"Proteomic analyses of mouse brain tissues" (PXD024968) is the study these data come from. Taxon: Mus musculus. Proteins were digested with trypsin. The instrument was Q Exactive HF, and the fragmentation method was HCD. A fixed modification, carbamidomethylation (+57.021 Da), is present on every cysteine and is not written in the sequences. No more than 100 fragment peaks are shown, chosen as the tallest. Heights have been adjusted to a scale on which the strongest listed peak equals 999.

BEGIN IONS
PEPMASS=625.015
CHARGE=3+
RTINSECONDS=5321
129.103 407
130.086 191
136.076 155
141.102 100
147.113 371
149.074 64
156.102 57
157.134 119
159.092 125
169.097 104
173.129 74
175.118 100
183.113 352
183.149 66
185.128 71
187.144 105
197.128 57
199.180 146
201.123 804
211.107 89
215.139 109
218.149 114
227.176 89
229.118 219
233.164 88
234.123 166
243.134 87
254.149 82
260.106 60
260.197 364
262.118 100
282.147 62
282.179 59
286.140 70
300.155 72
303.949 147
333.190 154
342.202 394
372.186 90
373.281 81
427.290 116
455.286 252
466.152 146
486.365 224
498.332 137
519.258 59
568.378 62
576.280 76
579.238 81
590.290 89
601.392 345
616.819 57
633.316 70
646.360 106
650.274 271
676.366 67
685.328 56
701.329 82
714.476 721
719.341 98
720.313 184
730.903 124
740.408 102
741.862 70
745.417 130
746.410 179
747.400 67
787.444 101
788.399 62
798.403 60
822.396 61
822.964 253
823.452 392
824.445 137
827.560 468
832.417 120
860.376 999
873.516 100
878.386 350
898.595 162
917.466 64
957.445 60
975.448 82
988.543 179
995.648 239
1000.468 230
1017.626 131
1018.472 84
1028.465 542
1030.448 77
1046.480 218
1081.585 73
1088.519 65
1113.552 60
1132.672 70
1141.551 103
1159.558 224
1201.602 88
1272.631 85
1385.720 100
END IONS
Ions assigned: {"147.113": "y1+", "260.197": "y2+", "373.281": "y3+", "187.144": "y3++", "486.365": "y4+", "601.392": "y5+", "714.476": "y6+", "827.560": "y7+", "898.595": "y8+", "995.648": "y9+", "498.332": "y9++", "730.903": "y13++", "787.444": "y14++", "822.964": "y15++", "229.118": "b2+", "300.155": "b3+", "878.386": "b8+", "975.448": "b9+", "1046.480": "b10+", "1159.558": "b11+", "129.103": "y1-H2O+", "130.086": "y1-NH3+", "211.107": "b2-H2O+", "282.147": "b3-H2O+", "860.376": "b8-H2O+", "1028.465": "b10-H2O+", "1141.551": "b11-H2O+", "201.123": "a2+", "141.102": "internal-PA-CO", "157.134": "internal-AL-CO", "169.097": "internal-PA", "185.128": "internal-AL", "199.180": "internal-IL-CO", "227.176": "internal-IL", "282.179": "internal-PAI", "342.202": "internal-ILD", "455.286": "internal-ILDL", "466.152": "internal-DNVD[Cation:Na]"}
Candidate: EVALDNVDPAILDLIIK and a sodium ion in place of a proton (+21.982 Da), position not fixed by the fragments - 0.90
Taxon: Mus musculus
Observed mass: 1872.023 Da